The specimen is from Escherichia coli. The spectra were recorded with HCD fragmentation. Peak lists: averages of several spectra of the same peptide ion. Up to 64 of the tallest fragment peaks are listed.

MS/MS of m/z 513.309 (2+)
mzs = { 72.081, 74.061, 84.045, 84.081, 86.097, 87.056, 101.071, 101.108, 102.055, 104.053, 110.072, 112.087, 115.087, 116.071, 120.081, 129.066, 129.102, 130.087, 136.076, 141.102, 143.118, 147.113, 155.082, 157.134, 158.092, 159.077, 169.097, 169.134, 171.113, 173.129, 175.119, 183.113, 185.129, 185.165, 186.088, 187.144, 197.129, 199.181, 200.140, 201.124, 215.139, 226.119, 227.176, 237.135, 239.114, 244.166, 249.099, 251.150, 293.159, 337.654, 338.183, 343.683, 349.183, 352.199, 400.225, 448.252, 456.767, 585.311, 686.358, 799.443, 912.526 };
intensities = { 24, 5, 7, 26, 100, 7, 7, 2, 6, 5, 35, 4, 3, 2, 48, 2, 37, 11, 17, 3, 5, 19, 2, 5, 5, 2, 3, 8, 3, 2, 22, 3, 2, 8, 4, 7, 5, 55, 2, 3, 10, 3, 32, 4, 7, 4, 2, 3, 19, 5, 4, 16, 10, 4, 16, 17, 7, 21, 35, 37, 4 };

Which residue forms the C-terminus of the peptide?
Arginine (R).

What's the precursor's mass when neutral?
1024.603 Da, the result of (m/z minus 1.00728) times 2.

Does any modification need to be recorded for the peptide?
No reportable modification.

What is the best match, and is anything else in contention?
1. LIITHVSSR: high

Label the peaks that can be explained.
{"imm V": 72.081, "imm T": 74.061, "imm L/I": 86.097, "imm H": 110.072, "imm R-NH3": 112.087, "y1-NH3": 158.092, "y1": 175.119, "int IT-CO": 187.144, "int IT-H2O": 197.129, "a2": 199.181, "int IT": 215.139, "b2": 227.176, "int HV": 237.135, "int TH": 239.114, "y5++": 293.159, "int THV": 338.183, "y6++": 343.683, "y3": 349.183, "int ITH": 352.199, "y7++": 400.225, "y4": 448.252, "y8++": 456.767, "y5": 585.311, "y6": 686.358, "y7": 799.443, "y8": 912.526}

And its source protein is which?
Ribonuclease BN (rbn, P0A8V0), residues 266 to 274.

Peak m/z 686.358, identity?
What appears at m/z 686.358 is y6, namely the last 6 residues (THVSSR), charge 1+.

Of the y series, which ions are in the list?
y1, y3, y4, y5, y6, y7 and y8.

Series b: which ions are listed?
b2.